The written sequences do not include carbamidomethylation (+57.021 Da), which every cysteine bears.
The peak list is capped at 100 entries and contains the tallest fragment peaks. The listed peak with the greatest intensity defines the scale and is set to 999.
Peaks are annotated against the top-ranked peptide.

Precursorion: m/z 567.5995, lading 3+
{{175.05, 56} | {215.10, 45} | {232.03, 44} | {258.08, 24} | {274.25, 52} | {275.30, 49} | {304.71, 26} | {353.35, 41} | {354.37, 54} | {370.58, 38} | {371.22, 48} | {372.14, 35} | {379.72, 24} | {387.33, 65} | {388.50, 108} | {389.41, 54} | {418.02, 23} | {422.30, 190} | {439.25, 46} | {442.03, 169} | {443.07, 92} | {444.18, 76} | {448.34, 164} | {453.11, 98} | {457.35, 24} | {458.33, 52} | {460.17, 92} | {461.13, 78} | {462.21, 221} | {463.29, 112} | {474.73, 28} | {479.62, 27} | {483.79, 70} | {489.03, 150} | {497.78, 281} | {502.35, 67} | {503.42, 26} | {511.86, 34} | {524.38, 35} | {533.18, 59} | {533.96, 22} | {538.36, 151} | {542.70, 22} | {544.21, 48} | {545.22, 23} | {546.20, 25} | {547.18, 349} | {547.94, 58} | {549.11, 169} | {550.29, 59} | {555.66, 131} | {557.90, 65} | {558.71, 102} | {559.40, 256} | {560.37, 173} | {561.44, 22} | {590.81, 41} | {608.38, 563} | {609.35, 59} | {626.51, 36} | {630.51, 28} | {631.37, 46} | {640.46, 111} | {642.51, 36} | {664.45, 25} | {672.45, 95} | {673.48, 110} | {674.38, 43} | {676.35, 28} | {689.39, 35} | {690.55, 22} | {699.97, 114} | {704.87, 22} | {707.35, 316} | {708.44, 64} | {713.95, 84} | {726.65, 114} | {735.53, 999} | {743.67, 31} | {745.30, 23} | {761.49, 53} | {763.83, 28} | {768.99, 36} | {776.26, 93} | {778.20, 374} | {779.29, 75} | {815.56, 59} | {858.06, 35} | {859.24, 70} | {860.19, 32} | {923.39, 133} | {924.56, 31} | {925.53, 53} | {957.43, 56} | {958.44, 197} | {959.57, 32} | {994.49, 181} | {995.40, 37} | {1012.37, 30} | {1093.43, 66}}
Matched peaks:
* 232.03 = b2
* 388.50 = b7++
* 422.30 = y3
* 462.21 = b8++
* 497.78 = b9++ or y8-H2O++
* 547.18 = b10++
* 608.38 = y4
* 609.35 = y4 M+1
* 640.46 = b11++
* 642.51 = y10++
* 699.97 = y11++
* 707.35 = y5
* 708.44 = y5 M+1
* 713.95 = b12++
* 735.53 = y12++
* 776.26 = b7
* 778.20 = b13++
* 815.56 = y13++
* 923.39 = b8
* 924.56 = b8 M+1
* 925.53 = y7
* 994.49 = b9
* 995.40 = b9 M+1
* 1093.43 = b10
ID: ACADRDSFAVWFQK (near certain, 99%)
Chemical formula: C76H109N21O22S; Calculated mass: 1699.7777 Da; Matched intensity: 49%; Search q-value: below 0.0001; Precursor neutral mass: 1699.777 Da; Order taken from the database: R5-S7

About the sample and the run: Species sampled: Verticillium longisporum. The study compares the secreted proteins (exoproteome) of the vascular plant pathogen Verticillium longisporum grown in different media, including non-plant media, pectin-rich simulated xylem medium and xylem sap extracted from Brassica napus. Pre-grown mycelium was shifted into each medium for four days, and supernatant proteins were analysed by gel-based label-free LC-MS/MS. The sample: strain: Vl43; material: culture supernatant (exoproteome); medium: simulated xylem medium; time: 4 days in test medium after 4 days pre-culture. Protease: trypsin. Mass spectrometer: LTQ Orbitrap Velos. Fragmentation method: CID. Fragment m/z values are accurate only to about 0.5.